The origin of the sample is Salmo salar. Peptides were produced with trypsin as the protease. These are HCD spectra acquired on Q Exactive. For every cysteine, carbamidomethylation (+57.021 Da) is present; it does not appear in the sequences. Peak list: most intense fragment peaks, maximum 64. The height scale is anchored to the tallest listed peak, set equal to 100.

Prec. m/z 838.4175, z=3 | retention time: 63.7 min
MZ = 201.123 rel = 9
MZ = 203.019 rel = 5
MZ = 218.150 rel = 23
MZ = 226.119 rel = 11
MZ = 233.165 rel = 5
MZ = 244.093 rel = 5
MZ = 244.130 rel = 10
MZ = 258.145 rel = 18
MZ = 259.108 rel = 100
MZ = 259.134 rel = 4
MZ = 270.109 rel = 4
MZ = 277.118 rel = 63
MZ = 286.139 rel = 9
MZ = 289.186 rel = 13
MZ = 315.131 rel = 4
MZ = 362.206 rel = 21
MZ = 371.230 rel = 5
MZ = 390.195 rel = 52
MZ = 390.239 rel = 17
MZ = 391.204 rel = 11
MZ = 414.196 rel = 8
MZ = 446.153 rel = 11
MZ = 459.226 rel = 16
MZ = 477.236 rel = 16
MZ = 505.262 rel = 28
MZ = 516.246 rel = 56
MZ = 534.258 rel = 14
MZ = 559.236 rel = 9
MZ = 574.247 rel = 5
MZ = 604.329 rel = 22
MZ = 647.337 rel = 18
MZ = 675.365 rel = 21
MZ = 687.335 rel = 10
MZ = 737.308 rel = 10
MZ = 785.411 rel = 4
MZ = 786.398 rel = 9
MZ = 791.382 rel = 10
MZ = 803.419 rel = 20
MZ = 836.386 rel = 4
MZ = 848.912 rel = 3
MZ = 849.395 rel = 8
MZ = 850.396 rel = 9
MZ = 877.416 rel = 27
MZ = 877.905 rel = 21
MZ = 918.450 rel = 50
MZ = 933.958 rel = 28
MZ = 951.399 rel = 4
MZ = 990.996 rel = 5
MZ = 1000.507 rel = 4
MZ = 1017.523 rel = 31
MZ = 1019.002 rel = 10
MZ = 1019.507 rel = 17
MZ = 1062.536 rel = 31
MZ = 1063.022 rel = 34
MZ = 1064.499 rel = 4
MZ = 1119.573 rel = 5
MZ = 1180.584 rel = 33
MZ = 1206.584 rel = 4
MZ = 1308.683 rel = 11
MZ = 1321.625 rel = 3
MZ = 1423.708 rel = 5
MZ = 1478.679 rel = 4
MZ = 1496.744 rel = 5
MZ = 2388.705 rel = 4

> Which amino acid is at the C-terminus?
Lysine (K).

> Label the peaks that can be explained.
259.108	b2-H2O+
277.118	b2+
516.246	b5-H2O+
390.195	b3+
918.450	y9+
1180.584	y11+
1017.523	y10+
1062.536	y21++
505.262	y5+
933.958	y18++
877.416	y17++
218.150	y2+
604.329	y6+
675.365	y7+
362.206	a3+
803.419	y8+
647.337	b6+
258.145	internal-LSG
1019.507	b10+
390.239	y4+
459.226	b4-H2O+
477.236	b4+
534.258	b5+
289.186	y3+
1308.683	y12+
244.130	y5-H2O++
1019.002	y20++
791.382	y15++
786.398	y8-NH3+
201.123	y2-NH3+
286.139	internal-LGD
414.196	internal-VDQA
1423.708	y13+
371.230	internal-LSGI
1496.744	b14+
244.093	internal-DQ
785.411	y8-H2O+
1000.507	y10-NH3+
315.131	internal-DQA
848.912	y16++

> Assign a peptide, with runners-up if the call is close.
(+42.01)-SFLSGILGDSADKYVDQAVDTAAK (high)

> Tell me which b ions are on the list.
b2, b3, b4, b5, b6, b10 and b14.

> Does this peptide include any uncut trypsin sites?
Missed after K13; count 1.

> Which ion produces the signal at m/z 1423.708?
The ion y13+ gives the peak at m/z 1423.708; it corresponds to the last 13 residues (DKYVDQAVDTAAK), charge 1+.